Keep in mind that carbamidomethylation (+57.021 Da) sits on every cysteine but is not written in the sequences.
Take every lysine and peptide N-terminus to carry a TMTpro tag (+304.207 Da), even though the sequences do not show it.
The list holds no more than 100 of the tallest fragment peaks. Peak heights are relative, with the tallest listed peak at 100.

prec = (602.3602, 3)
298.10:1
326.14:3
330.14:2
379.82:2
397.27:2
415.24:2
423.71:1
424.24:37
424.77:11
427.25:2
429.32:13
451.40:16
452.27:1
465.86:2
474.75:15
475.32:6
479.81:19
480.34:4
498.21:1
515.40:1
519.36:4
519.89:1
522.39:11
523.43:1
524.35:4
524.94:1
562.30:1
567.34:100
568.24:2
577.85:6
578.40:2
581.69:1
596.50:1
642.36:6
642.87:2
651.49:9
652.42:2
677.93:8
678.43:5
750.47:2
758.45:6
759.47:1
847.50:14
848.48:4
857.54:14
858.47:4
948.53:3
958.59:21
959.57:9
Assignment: AADPVVTPVEAK
Conf.: confident, 99%
Modified residues: only the fixed ones; Monoisotopic mass: 1804.0591 Da; Error: -0.2 ppm; Matched intensity: 58%; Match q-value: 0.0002; From protein: Putative secreted protein (KY5_6592c, A0A291QIJ2); Organism: Streptomyces formicae; Measured neutral mass: 1804.059 Da; Order not shown by the fragments: A1-V5
What each peak is: {"326.14": "y3++", "424.24": "y5++", "429.32": "b2-H2O or b6++", "451.40": "y1", "452.27": "y1 M+1", "474.75": "y6++", "479.81": "b7++", "519.36": "b8-H2O++", "522.39": "y2", "523.43": "y2 M+1", "524.35": "y7++", "577.85": "b9++", "651.49": "y3", "652.42": "y3 M+1", "677.93": "b11++", "750.47": "y4", "758.45": "b5", "759.47": "b5 M+1", "847.50": "y5", "848.48": "y5 M+1", "857.54": "b6", "858.47": "b6 M+1", "948.53": "y6", "958.59": "b7", "959.57": "b7 M+1"}

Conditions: Sample from Streptomyces formicae. Experimental condition: material: whole-cell biomass; medium: SFM agar; time: 5 days growth. The peptides come from proteins digested with trypsin. For these measurements the instrument was Orbitrap Eclipse and fragmentation was done by CID. Expect fragment mass errors of up to 0.5 m/z.